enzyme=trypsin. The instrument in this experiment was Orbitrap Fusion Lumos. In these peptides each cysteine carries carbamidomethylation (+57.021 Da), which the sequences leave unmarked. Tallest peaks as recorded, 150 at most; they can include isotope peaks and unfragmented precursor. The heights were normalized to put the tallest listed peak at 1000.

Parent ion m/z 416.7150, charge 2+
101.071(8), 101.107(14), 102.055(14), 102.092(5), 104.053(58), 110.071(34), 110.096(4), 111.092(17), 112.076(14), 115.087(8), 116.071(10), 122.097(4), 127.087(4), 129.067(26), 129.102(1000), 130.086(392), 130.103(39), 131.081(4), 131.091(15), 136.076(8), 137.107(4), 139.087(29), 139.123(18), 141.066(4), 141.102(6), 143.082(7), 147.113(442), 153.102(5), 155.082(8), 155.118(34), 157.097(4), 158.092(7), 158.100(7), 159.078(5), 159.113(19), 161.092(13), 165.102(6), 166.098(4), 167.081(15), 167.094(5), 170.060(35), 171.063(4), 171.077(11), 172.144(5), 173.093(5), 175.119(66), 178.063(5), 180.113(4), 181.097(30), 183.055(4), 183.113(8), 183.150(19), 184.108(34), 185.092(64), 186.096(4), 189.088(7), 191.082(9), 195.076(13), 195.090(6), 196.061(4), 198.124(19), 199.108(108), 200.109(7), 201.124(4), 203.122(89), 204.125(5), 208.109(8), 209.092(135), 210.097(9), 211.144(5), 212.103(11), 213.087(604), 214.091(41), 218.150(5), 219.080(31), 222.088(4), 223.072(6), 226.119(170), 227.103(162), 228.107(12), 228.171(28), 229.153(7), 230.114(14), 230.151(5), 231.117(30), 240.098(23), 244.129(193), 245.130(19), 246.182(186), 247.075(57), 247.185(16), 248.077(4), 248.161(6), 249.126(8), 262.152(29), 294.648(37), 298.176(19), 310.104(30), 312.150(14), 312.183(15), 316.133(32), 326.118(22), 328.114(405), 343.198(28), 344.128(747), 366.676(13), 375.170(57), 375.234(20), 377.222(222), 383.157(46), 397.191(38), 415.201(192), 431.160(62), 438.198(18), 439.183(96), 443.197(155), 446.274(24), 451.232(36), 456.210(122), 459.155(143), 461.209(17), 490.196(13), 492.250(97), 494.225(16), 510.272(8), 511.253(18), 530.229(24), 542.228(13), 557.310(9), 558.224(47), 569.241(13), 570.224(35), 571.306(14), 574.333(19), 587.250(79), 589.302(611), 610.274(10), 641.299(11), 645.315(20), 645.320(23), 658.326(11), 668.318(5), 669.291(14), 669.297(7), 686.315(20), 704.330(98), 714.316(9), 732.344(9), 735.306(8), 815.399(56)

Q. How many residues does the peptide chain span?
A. 7 amino acid residues.

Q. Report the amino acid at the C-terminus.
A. K = lysine.

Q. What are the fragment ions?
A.
- 101.107: a1
- 104.053: imm. M
- 129.102: y1-H2O
- 130.086: y1-NH3
- 131.091: y1-NH3 isotope
- 147.113: y1
- 226.119: b2-H2O
- 227.103: b2-NH3
- 228.107: b2-NH3 isotope
- 228.171: y2-H2O
- 229.153: y2-NH3
- 244.129: b2
- 245.130: b2 isotope
- 246.182: y2
- 247.185: y2 isotope
- 328.114: int. DPD
- 344.128: int. PDM
- 377.222: y3
- 438.198: b4-H2O
- 439.183: b4-NH3
- 443.197: int. PDMV
- 456.210: b4
- 459.155: int. DPDM
- 492.250: y4
- 569.241: b5-H2O
- 570.224: b5-NH3
- 587.250: b5
- 589.302: y5
- 658.326: a6
- 669.291: b6-NH3
- 686.315: b6
- 704.330: y6

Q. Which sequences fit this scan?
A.
#1 KDPDMVK	confident

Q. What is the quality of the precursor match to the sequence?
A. The mass error is -0.7 ppm, as the calculated m/z is 416.7153.

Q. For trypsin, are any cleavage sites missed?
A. No cut occurred after K1, so the count is 1.

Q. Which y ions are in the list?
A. y1, y2, y3, y4, y5 and y6.

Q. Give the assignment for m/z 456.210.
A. Ion: b4. m/z: 456.210. Corresponds to the first 4 residues (KDPD), charge 1+.